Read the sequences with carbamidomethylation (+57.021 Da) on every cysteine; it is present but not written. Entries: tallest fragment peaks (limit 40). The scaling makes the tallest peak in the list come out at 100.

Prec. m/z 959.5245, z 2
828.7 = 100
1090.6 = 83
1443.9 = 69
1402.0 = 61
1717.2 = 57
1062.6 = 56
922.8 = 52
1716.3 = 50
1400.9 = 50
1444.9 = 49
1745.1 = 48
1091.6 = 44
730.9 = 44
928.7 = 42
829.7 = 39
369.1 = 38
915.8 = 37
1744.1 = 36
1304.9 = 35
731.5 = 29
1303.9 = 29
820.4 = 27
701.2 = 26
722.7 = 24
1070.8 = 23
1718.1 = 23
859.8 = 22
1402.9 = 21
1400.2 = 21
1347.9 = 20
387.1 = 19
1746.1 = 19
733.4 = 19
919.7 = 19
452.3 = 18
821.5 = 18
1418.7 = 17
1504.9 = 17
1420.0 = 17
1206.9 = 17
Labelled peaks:
y7 828.7
y13++ 730.9
y15++ 859.8
b10 1090.6
b12 1304.9
b13 1418.7
b16 1744.1
b3 or y3 387.1
y7 isotope 829.7
b10 isotope 1091.6
b16 isotope 1745.1
Assignment: VTWAPPSSIELTNLLVR plus a sodium ion in place of a proton (+21.982 Da), site not determined (toss-up)
Observed mass: 1917.034 Da

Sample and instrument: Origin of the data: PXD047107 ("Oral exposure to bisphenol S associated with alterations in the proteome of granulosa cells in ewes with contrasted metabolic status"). The specimen is from Ovis aries. Peptides were generated by digestion with trypsin. MS used: LTQ Orbitrap Velos. Fragments were measured at unit resolution, so match them within 0.5 m/z.